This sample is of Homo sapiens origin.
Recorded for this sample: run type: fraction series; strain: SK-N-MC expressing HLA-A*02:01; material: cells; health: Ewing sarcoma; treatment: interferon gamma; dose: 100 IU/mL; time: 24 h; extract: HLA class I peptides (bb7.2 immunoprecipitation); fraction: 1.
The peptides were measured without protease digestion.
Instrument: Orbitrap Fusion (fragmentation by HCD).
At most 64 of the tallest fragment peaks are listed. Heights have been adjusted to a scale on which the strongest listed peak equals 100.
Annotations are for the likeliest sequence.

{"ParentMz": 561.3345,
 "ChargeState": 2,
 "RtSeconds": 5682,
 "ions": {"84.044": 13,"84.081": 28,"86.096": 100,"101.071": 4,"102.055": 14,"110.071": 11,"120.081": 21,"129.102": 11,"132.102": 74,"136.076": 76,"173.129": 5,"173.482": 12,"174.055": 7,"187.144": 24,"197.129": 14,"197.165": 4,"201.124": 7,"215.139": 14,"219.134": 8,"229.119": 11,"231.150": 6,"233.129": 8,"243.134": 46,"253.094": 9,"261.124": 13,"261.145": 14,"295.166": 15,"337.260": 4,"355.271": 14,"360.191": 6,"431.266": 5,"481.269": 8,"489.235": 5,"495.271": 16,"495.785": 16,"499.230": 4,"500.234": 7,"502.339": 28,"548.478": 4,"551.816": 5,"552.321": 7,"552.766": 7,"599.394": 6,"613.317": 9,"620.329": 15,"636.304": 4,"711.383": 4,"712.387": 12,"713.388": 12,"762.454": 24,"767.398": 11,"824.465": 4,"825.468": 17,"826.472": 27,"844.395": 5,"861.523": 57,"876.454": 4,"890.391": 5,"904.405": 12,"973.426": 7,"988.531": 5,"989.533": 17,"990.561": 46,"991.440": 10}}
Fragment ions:
ion	m/z
y1+ +L	132.10
y2+ +E	261.15
y5+ +PYV	620.33
y6+ +F	767.40
b3+ +KLI	355.27
b4+ +F	502.34
b5+ +P	599.39
b6+ +Y	762.45
b7+ +V	861.52
b7++	431.27
b8+ +E	990.56
b8++	495.79
y2-H2O+	243.13
b3-H2O+	337.26
int VE-CO	201.12
int VE	229.12
int PY-CO	233.13
int PY	261.12
int PYV	360.19
int PYVE	489.24
E-H2O immonium	84.04
K-NH3 immonium	84.08
L/I immonium	86.10
E immonium	102.06
F immonium	120.08
Y immonium	136.08
Proposed peptide: KLIFPYVEL 0.99
PTMs: none
Elemental formula: C57H88N10O13
Monoisotopic mass: 1120.6532 Da
Mass error: +1.1 ppm
Backbone bonds with an ion: 6 of 8
Residues the ladder does not order: K1-I3